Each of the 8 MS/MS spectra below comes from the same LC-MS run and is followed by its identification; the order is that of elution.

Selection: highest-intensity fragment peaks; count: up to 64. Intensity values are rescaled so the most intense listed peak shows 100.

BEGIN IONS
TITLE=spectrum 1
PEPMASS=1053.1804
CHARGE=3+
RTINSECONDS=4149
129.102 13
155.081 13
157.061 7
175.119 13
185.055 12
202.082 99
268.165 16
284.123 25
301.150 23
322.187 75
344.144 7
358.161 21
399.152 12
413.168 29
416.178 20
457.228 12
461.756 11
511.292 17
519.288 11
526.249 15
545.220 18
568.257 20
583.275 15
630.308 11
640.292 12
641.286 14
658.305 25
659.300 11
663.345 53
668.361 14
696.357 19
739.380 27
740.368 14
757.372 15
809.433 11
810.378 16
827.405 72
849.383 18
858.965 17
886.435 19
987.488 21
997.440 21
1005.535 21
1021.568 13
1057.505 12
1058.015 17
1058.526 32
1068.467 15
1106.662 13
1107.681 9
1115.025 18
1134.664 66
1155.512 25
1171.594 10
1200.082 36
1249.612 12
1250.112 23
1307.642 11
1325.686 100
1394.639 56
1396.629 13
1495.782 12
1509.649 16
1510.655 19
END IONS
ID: SNVDELVGIDYSLLKDPAASASNLDMDFR with an M+2 precursor
Confidence in the match: near certain, 99%
Also possible: none close
Fragment matches: [(175.119, "y1"), (185.055, "b2-NH3"), (202.082, "b2"), (284.123, "b3-NH3"), (301.150, "b3"), (322.187, "y2"), (344.144, "int. VDE"), (358.161, "int. DEL"), (399.152, "b4-NH3"), (416.178, "b4"), (457.228, "int. VDEL"), (545.220, "b5"), (568.257, "y4"), (630.308, "a6"), (640.292, "b6-H2O"), (658.305, "b6"), (757.372, "b7"), (810.378, "y15-H2O++"), (997.440, "y8"), (1057.505, "y19++"), (1058.015, "y19++ M+1"), (1068.467, "y9"), (1115.025, "y20++"), (1155.512, "y10"), (1200.082, "y22++"), (1249.612, "y23++"), (1250.112, "y23++ M+1"), (1394.639, "y13"), (1509.649, "y14"), (1510.655, "y14 M+1")]

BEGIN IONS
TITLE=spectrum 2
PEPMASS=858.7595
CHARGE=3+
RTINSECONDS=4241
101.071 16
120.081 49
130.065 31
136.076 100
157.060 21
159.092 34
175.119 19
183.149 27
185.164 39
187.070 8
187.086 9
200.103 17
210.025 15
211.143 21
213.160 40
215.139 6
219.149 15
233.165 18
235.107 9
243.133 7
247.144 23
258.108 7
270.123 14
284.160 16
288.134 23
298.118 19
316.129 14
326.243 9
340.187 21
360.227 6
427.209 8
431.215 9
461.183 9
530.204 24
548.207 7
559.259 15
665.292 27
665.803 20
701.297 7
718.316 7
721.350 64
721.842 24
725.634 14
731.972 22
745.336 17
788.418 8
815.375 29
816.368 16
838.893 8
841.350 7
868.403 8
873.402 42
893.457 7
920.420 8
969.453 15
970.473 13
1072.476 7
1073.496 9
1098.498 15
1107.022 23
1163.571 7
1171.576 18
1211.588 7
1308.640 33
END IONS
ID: VILAEFDYNAQPLETFPFDQSK with an M+2 precursor
Confidence in the match: very likely, 85%
Also possible: none close
Fragment matches: [(101.071, "imm(Q)"), (120.081, "imm(F)"), (136.076, "imm(Y)"), (185.164, "a2"), (213.160, "b2"), (326.243, "b3"), (340.187, "int. PLE"), (721.350, "y6"), (788.418, "b7"), (868.403, "y7"), (969.453, "y8"), (1098.498, "y9"), (1171.576, "y20-H2O++"), (1211.588, "y10"), (1308.640, "y11")]

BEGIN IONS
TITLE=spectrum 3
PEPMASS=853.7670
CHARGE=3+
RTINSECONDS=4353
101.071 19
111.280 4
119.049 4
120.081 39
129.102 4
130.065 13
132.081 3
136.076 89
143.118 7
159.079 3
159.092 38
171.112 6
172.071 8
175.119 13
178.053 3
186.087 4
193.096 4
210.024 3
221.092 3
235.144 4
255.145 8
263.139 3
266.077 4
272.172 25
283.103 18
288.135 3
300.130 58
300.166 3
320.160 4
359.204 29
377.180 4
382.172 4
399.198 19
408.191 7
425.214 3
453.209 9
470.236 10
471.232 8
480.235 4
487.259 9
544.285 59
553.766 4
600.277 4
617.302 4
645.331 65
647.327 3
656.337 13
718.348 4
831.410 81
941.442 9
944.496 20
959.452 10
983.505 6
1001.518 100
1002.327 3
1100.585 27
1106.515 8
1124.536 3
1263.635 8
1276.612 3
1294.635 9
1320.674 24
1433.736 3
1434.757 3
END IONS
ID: NGQVAFTGTTFIGYVGLWTGQSPR with an M+2 precursor
Confidence in the match: near certain, 99%
Also possible: none close
Fragment matches: [(101.071, "imm(Q)"), (120.081, "imm(F)"), (136.076, "imm(Y)"), (143.118, "int. VA-CO"), (159.092, "imm(W)"), (171.112, "int. VA"), (172.071, "b2"), (175.119, "y1"), (186.087, "int. GQ"), (193.096, "int. GY-CO"), (221.092, "int. GY"), (235.144, "int. YV-CO"), (255.145, "y2-NH3"), (263.139, "int. YV"), (272.172, "y2"), (283.103, "b3-NH3"), (288.135, "int. WT"), (300.130, "b3"), (320.160, "int. AFT"), (359.204, "y3"), (377.180, "int. AFTG"), (382.172, "b4-NH3"), (399.198, "b4"), (453.209, "b5-NH3"), (470.236, "b5"), (487.259, "y4"), (544.285, "y5"), (600.277, "b6-NH3"), (617.302, "b6"), (645.331, "y6"), (718.348, "b7"), (831.410, "y7"), (944.496, "y8"), (959.452, "b10-H2O"), (983.505, "y9-H2O"), (1001.518, "y9"), (1100.585, "y10"), (1106.515, "b11-H2O"), (1124.536, "b11"), (1263.635, "y11"), (1294.635, "b13"), (1320.674, "y12"), (1433.736, "y13")]

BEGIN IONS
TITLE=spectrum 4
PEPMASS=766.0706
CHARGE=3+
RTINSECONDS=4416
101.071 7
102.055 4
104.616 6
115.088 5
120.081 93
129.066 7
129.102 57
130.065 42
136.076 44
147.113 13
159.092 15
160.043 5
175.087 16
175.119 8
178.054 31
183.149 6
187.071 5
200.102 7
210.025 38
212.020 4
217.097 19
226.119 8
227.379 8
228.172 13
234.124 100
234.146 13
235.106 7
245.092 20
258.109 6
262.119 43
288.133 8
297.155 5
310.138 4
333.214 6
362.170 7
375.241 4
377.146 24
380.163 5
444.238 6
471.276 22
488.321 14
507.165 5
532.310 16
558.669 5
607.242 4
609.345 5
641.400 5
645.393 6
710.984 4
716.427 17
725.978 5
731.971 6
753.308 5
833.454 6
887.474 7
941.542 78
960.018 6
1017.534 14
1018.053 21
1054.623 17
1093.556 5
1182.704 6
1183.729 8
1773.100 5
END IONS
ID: NFDFEDVFVKIPQAIAQVSK with an M+1 precursor
Confidence in the match: near certain, 99%
Also possible: none close
Fragment matches: [(101.071, "imm(Q)"), (102.055, "imm(E)"), (120.081, "imm(F)"), (129.102, "y1-H2O"), (147.113, "y1"), (200.102, "int. QA"), (226.119, "int. PQ"), (228.172, "int. VK"), (234.124, "a2"), (234.146, "y2"), (245.092, "b2-NH3"), (262.119, "b2"), (297.155, "int. PQA"), (333.214, "y3"), (362.170, "int. DVF"), (375.241, "int. FVK"), (377.146, "b3"), (471.276, "y9++"), (488.321, "int. FVKI"), (532.310, "y5"), (641.400, "y12++"), (645.393, "y6"), (716.427, "y7"), (941.542, "y9"), (1054.623, "y10")]

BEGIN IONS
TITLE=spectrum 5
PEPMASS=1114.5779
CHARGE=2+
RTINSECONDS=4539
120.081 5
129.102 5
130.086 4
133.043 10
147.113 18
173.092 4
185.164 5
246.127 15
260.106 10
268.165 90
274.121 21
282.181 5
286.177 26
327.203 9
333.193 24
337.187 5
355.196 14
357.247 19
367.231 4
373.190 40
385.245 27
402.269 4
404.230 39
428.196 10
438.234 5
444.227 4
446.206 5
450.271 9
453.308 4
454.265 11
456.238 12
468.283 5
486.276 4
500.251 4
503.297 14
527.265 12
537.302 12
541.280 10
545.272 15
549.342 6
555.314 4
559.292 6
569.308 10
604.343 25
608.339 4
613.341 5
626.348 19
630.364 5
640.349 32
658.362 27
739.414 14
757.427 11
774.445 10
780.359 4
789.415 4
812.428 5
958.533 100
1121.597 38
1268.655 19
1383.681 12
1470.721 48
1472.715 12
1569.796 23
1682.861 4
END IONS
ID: ATLVC(cam)LVSDFYPSGLTVAWK with an M+1 precursor
Confidence in the match: near certain, 99%
Also possible: none close
Fragment matches: [(120.081, "imm(F)"), (129.102, "y1-H2O"), (130.086, "y1-NH3"), (133.043, "imm(C(cam))"), (147.113, "y1"), (173.092, "b2"), (246.127, "int. C(cam)L-CO"), (260.106, "int. VC(cam)"), (268.165, "b3-H2O"), (274.121, "int. C(cam)L"), (286.177, "b3"), (333.193, "y2"), (355.196, "int. PSGL"), (357.247, "a4"), (367.231, "b4-H2O"), (373.190, "int. LVC(cam)"), (385.245, "b4"), (404.230, "y3"), (486.276, "y4-NH3"), (503.297, "y4"), (527.265, "b5-H2O"), (545.272, "b5"), (555.314, "int. PSGLTV"), (604.343, "y5"), (630.364, "a6"), (640.349, "b6-H2O"), (658.362, "b6"), (739.414, "b7-H2O"), (757.427, "b7"), (774.445, "y7"), (958.533, "y9"), (1121.597, "y10"), (1268.655, "y11"), (1383.681, "y12"), (1470.721, "y13"), (1569.796, "y14"), (1682.861, "y15")]

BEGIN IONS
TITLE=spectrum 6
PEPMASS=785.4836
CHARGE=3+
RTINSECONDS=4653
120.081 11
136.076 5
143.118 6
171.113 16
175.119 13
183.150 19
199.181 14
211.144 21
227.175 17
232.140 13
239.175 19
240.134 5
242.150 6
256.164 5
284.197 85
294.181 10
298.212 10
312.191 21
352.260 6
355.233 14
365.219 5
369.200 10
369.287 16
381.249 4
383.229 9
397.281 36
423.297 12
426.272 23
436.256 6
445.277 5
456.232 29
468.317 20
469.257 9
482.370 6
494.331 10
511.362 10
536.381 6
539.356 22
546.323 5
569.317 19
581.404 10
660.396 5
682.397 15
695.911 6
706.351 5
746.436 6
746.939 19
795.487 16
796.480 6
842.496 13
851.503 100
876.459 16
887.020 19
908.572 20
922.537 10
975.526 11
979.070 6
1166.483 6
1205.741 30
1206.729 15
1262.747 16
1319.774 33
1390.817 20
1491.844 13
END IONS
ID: GLLLLAAPLTAGGPSLLLLLSHGR with an M+1 precursor
Confidence in the match: near certain, 99%
Also possible: none close
Fragment matches: [(143.118, "a2"), (171.113, "b2"), (175.119, "y1"), (183.150, "int. PL-CO"), (199.181, "int. LL-CO"), (211.144, "int. PL"), (227.175, "int. LL"), (232.140, "y2"), (240.134, "int. AAP"), (256.164, "int. LAA"), (284.197, "b3"), (294.181, "int. PLT-H2O"), (298.212, "int. LLA"), (312.191, "int. PLT"), (369.200, "y3"), (369.287, "a4"), (383.229, "int. APLT"), (397.281, "b4"), (456.232, "y4"), (546.323, "y10-NH3++"), (569.317, "y5"), (581.404, "b6"), (660.396, "y13++"), (682.397, "y6"), (695.911, "y14++"), (746.436, "y15++"), (746.939, "y15++ M+1"), (795.487, "y7"), (842.496, "y17-H2O++"), (851.503, "y17++"), (887.020, "y18++"), (908.572, "y8"), (922.537, "y19++"), (979.070, "y20++"), (1205.741, "y11"), (1262.747, "y12"), (1319.774, "y13"), (1390.817, "y14"), (1491.844, "y15")]

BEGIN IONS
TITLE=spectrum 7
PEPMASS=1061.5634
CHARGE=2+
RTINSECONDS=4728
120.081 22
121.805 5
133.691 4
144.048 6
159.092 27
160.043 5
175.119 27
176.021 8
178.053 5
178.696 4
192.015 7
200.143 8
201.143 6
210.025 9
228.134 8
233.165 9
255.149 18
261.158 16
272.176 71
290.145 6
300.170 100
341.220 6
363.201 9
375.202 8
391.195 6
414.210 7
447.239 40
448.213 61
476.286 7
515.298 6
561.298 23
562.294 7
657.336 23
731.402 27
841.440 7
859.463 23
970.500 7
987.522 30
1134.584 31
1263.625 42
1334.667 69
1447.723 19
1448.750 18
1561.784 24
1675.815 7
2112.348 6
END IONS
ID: WLFLNLAEFQQGLIGTDR with an M+1 precursor
Confidence in the match: near certain, 99%
Also possible: none close
Fragment matches: [(120.081, "imm(F)"), (159.092, "imm(W)"), (175.119, "y1"), (228.134, "int. LN"), (233.165, "int. LF-CO"), (261.158, "int. LF"), (272.176, "a2"), (290.145, "y2"), (300.170, "b2"), (341.220, "int. LNL"), (375.202, "int. FLN"), (391.195, "y3"), (447.239, "b3"), (448.213, "y4"), (561.298, "y5"), (657.336, "b5-NH3"), (731.402, "y7"), (841.440, "y8-H2O"), (859.463, "y8"), (970.500, "b8-NH3"), (987.522, "b8"), (1134.584, "b9"), (1263.625, "y11"), (1334.667, "y12"), (1447.723, "b12"), (1561.784, "y14")]

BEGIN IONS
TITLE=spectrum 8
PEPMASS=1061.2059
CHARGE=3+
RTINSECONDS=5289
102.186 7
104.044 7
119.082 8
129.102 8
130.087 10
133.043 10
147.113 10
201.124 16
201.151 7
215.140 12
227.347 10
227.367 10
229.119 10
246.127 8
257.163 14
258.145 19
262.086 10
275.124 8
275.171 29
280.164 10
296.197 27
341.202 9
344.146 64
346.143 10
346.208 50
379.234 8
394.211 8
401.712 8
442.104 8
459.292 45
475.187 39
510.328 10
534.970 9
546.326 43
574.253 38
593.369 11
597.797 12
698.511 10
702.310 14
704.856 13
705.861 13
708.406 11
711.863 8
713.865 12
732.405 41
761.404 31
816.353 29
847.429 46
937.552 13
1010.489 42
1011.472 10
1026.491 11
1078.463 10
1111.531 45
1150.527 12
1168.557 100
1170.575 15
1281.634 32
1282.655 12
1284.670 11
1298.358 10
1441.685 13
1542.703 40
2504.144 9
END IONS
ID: VEDMVQNPLSVLTLVTC(cam)LGTYDWSLAQK with an M+1 precursor
Confidence in the match: near certain, 99%
Also possible: none close
Fragment matches: [(129.102, "y1-H2O"), (130.087, "y1-NH3"), (133.043, "imm(C(cam))"), (147.113, "y1"), (201.124, "a2"), (215.140, "int. LT"), (229.119, "b2"), (257.163, "y2-H2O"), (258.145, "y2-NH3"), (262.086, "int. TC(cam)"), (275.171, "y2"), (344.146, "b3"), (346.143, "int. DMV"), (346.208, "y3"), (459.292, "y4"), (475.187, "b4"), (510.328, "int. PLSVL"), (546.326, "y5"), (574.253, "b5"), (702.310, "b6"), (732.405, "y6"), (816.353, "b7"), (847.429, "y7"), (1010.489, "y8"), (1026.491, "b9"), (1111.531, "y9"), (1168.557, "y10"), (1281.634, "y11"), (1441.685, "y12"), (1542.703, "y13")]

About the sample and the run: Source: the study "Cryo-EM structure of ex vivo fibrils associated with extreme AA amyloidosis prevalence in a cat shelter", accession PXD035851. The sample originates from Felis catus. Recorded for this sample: strain: domestic short hair; material: kidney; health: AA amyloidosis with renal failure; setting: animal shelter. Proteins were cut into peptides with trypsin. MS/MS on Q Exactive, fragmentation by HCD.